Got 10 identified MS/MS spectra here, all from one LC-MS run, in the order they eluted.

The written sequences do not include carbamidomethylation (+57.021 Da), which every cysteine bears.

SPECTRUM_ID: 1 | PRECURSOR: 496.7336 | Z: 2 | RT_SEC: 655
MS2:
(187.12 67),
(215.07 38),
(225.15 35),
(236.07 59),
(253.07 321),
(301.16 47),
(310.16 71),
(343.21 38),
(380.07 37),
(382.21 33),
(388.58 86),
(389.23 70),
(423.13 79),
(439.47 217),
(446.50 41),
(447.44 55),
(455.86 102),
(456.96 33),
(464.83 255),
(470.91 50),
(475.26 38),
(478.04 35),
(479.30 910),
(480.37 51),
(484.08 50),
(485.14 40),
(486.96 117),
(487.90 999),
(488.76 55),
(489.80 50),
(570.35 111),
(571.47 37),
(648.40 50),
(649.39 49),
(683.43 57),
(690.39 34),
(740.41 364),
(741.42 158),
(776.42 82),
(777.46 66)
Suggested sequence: DHGLFM(+15.99)TR
ID confidence: 0.99
Bond coverage: 3 of 7; Residues whose order the peaks leave open: L4-R8
Matched peaks: y5 = 683.43, y6 = 740.41, y7++ = 439.47, b2 = 253.07, b3 = 310.16, a2 = 225.15, y4 or b5 = 570.35, prec-H2O++ = 487.90, y6 13C = 741.42

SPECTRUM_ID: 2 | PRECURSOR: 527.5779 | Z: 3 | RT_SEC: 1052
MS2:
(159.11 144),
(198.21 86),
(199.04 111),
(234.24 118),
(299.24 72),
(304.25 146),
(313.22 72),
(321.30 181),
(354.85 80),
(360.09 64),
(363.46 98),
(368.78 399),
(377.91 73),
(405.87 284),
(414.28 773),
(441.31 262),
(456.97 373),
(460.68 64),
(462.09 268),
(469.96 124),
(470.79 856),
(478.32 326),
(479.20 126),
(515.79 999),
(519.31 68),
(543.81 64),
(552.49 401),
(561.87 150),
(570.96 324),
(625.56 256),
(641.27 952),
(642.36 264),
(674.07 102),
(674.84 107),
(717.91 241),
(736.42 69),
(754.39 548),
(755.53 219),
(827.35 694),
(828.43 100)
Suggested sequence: KNPTPSEWYDESK
ID confidence: 0.99
Bond coverage: 7 of 12; Residues whose order the peaks leave open: K1-T4, P5-S6, S12-K13
Matched peaks: y2 = 234.24, y3 = 363.46, y4 = 478.32, y5 = 641.27, y5++ = 321.30, y6 = 827.35, y6++ = 414.28, y9++ = 570.96, b4 = 441.31, b6 = 625.56, b6++ = 313.22, b7 = 754.39, b7++ = 377.91, b8++ = 470.79, b9++ = 552.49, y7-H2O++ = 469.96, y9-H2O++ = 561.87, b6-H2O++ = 304.25, b7-H2O = 736.42, b12++ or y12-H2O++ = 717.91, imm. W = 159.11, y4 13C = 479.20, y5 13C = 642.36, b7 13C = 755.53, y6 13C = 828.43

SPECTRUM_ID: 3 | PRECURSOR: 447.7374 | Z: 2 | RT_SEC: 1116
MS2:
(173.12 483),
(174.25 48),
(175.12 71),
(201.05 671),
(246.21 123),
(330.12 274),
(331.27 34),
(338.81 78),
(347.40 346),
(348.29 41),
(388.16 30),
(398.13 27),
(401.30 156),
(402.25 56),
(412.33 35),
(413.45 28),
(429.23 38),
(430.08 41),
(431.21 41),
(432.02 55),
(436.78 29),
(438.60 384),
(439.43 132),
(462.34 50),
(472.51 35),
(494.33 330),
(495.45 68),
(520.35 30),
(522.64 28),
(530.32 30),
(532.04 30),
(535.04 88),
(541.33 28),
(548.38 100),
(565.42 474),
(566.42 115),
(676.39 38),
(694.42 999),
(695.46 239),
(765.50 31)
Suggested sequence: SLEAFTAR
ID confidence: 0.99
Bond coverage: 6 of 7; Residues whose order the peaks leave open: S1-L2
Matched peaks: y1 = 175.12, y2 = 246.21, y3 = 347.40, y4 = 494.33, y5 = 565.42, y6 = 694.42, b2 = 201.05, b3 = 330.12, b4 = 401.30, b5 = 548.38, y6-H2O = 676.39, b5-H2O = 530.32, a2 = 173.12, a5 = 520.35, prec-H2O++ = 438.60, b4 13C = 402.25, y4 13C = 495.45, y5 13C = 566.42, y6 13C = 695.46

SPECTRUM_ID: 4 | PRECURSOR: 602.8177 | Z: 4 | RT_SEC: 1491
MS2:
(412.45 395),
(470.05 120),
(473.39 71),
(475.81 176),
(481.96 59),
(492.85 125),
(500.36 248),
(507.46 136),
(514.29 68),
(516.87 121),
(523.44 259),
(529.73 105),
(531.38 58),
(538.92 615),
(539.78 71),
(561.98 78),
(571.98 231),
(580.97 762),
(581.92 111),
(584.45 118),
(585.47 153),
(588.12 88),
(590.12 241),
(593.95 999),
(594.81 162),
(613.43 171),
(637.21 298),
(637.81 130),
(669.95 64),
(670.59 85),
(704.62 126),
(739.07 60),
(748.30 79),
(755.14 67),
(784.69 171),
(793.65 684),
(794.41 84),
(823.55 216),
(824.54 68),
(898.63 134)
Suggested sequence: SVALHHHDLLSGASCPILPQQK
ID confidence: 0.90
Bond coverage: 4 of 21; Residues whose order the peaks leave open: S1-A13, S14-C15, P16-I17, P19-K22
Matched peaks: y4 = 500.36, y5 = 613.43, y7 = 823.55, y7++ = 412.45, b13++ = 669.95, b15++ = 793.65, b17++ = 898.63, b18+++ = 637.21, b14-H2O++ = 704.62, y7 13C = 824.54

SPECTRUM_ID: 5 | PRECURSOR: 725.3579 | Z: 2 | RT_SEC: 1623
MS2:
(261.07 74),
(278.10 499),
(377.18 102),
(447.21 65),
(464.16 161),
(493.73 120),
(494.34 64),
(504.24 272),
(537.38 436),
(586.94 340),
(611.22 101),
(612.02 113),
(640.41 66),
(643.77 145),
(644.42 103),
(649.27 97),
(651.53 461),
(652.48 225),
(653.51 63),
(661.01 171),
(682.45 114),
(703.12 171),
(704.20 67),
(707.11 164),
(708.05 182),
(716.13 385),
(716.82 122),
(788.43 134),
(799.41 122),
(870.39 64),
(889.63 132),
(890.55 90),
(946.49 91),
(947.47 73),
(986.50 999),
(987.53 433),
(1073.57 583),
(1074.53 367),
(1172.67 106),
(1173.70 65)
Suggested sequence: YNVSPTHFSLRE
ID confidence: 0.99
Bond coverage: 8 of 11; Residues whose order the peaks leave open: S9-E12
Matched peaks: y4 = 504.24, y5 = 651.53, y6 = 788.43, y7 = 889.63, y8 = 986.50, y8++ = 493.73, y9 = 1073.57, y9++ = 537.38, y10 = 1172.67, y10++ = 586.94, y11++ = 643.77, b2 = 278.10, b3 = 377.18, b4 = 464.16, b7 = 799.41, b8 = 946.49, b2-NH3 = 261.07, b4-NH3 = 447.21, prec-H2O++ = 716.13, y5 13C = 652.48, y7 13C = 890.55, y8 13C = 987.53, y9 13C = 1074.53, y10 13C = 1173.70

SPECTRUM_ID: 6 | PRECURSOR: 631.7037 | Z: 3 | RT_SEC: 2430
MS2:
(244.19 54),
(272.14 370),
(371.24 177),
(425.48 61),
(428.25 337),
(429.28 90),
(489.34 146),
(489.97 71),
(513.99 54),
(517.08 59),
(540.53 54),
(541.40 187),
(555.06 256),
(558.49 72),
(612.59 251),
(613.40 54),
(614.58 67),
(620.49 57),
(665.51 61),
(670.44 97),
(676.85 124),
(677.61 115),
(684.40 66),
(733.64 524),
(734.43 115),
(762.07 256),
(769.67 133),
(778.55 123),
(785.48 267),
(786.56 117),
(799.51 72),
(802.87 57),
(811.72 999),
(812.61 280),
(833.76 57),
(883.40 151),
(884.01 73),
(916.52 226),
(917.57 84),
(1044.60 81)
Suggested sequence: KKVPLVLAQMDELGVPR
ID confidence: 0.99
Bond coverage: 12 of 16; Residues whose order the peaks leave open: K2-V3, P4-V6, P16-R17
Matched peaks: y2 = 272.14, y3 = 371.24, y4 = 428.25, y5 = 541.40, y6 = 670.44, y7 = 785.48, y8 = 916.52, y9 = 1044.60, y10++ = 558.49, y14++ = 769.67, y16++ = 883.40, b6 = 665.51, b7 = 778.55, b8++ = 425.48, b10++ = 555.06, b11++ = 612.59, b12++ = 676.85, b13++ = 733.64, b14++ = 762.07, b15++ = 811.72, y9-H2O++ = 513.99, b9++ or b13+++ = 489.34, y4 13C = 429.28, y7 13C = 786.56, y8 13C = 917.57

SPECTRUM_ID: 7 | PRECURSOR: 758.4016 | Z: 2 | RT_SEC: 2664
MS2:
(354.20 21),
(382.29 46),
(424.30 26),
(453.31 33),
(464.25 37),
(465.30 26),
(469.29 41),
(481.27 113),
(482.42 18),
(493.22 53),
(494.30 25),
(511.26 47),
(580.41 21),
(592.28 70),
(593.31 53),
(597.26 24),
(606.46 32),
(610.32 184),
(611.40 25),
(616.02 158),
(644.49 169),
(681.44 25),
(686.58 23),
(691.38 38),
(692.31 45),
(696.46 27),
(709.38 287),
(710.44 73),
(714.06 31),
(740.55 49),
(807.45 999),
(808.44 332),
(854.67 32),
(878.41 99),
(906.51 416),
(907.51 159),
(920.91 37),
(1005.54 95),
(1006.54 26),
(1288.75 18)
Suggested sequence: VEGPQVVPLQYMR
ID confidence: 0.99
Bond coverage: 7 of 12; Residues whose order the peaks leave open: V1-E2, P4-Q5, P8-L9, Y11-R13
Matched peaks: y3 = 469.29, y4 = 597.26, y6 = 807.45, y7 = 906.51, y8 = 1005.54, y10++ = 616.02, y11++ = 644.49, b5 = 511.26, b6 = 610.32, b7 = 709.38, b5-H2O = 493.22, b6-H2O = 592.28, b7-H2O = 691.38, a7 = 681.44, b6 13C = 611.40, y6 13C = 808.44, y7 13C = 907.51, y8 13C = 1006.54

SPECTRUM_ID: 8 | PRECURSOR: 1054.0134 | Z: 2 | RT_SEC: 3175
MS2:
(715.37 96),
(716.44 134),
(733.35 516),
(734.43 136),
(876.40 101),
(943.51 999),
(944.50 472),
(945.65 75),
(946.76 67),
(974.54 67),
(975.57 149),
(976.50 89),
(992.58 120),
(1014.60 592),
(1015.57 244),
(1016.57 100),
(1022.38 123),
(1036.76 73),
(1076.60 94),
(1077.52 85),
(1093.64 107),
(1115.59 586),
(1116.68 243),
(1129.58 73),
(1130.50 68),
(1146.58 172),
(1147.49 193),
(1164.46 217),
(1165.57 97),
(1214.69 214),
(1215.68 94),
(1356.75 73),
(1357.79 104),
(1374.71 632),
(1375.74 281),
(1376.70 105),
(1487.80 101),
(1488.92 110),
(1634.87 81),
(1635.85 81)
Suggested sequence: NTAGEFICVTAPLPTQMEK
ID confidence: 0.99
Bond coverage: 7 of 18; Residues whose order the peaks leave open: N1-E5, P12-K19
Matched peaks: y8 = 943.51, y9 = 1014.60, y10 = 1115.59, y11 = 1214.69, y12 = 1374.71, y13 = 1487.80, y14 = 1634.87, b9 = 992.58, b10 = 1093.64, b11 = 1164.46, b8-NH3 = 876.40, b9-H2O = 974.54, b10-NH3 = 1076.60, b11-H2O = 1146.58, b11-NH3 = 1147.49, b7-H2O or y6-H2O = 715.37, b7-NH3 or y6-NH3 = 716.44, y6 or b7 = 733.35, y8 13C = 944.50, y9 13C = 1015.57, y10 13C = 1116.68, b11 13C = 1165.57, y11 13C = 1215.68, y12 13C = 1375.74, y13 13C = 1488.92, y14 13C = 1635.85

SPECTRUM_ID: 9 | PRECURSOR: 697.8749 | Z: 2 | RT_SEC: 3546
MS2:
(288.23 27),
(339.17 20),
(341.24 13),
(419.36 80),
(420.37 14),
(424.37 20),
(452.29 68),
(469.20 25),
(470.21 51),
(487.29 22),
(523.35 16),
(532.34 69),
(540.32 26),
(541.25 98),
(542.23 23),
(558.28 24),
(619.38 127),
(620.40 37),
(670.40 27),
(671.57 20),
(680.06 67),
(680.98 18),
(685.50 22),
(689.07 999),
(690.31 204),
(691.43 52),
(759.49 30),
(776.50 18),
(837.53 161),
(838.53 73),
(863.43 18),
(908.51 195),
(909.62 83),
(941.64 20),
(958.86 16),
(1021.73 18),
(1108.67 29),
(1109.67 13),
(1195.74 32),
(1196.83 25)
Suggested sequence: QASSLAFASLMLR
ID confidence: 0.99
Bond coverage: 7 of 12; Residues whose order the peaks leave open: Q1-A2, S4-L5, F7-A8, L10-M11, L12-R13
Matched peaks: y2 = 288.23, y4 = 532.34, y5 = 619.38, y7 = 837.53, y8 = 908.51, y10 = 1108.67, y11 = 1195.74, b5 = 487.29, b6 = 558.28, b8 = 776.50, b9 = 863.43, b5-H2O = 469.20, b5-NH3 = 470.21, b6-H2O = 540.32, b6-NH3 = 541.25, b8-NH3 = 759.49, y3 or y7++ = 419.36, prec-H2O++ = 689.07, b6-NH3 13C = 542.23, y5 13C = 620.40, y7 13C = 838.53, y8 13C = 909.62, y10 13C = 1109.67, y11 13C = 1196.83

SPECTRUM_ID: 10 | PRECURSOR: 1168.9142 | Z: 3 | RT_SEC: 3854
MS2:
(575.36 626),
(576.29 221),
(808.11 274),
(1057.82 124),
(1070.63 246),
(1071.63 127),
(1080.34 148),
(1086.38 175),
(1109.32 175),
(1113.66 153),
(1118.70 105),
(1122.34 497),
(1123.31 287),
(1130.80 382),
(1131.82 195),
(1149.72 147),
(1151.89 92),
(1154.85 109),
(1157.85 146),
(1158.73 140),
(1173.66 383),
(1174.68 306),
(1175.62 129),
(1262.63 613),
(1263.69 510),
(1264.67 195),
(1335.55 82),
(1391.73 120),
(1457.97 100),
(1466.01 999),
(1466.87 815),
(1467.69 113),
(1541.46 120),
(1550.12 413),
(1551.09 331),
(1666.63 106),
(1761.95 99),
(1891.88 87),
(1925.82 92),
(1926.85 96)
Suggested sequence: LHRPNMSPLTDEQIEEGLRDPCLLDTLWR
ID confidence: 0.90
Bond coverage: 8 of 28; Residues whose order the peaks leave open: L1-R3, P4-S7, P8-D11, Q13-E15, E16-R19, P21-D25, T26-R29
Matched peaks: y4 = 575.36, y9 = 1173.66, y17++ = 1057.82, y18++ = 1122.34, y22++ = 1335.55, y26++ = 1550.12, b11 = 1262.63, b12 = 1391.73, b15 = 1761.95, b19++ = 1109.32, b25++ = 1466.01, b20-H2O++ = 1157.85, y13++ or b14-H2O++ = 808.11, y4 13C = 576.29, y9 13C = 1174.68, b11 13C = 1263.69

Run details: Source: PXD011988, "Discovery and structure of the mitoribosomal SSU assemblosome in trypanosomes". The sample derives from Trypanosoma brucei brucei TREU927. Recorded for this sample: strain: TREU927; material: affinity-purified mitoribosomal small subunit assembly intermediate. The proteins were cleaved with trypsin. MS/MS acquired on LTQ Orbitrap Elite. Fragment masses are of low resolution, good to about 0.5 m/z.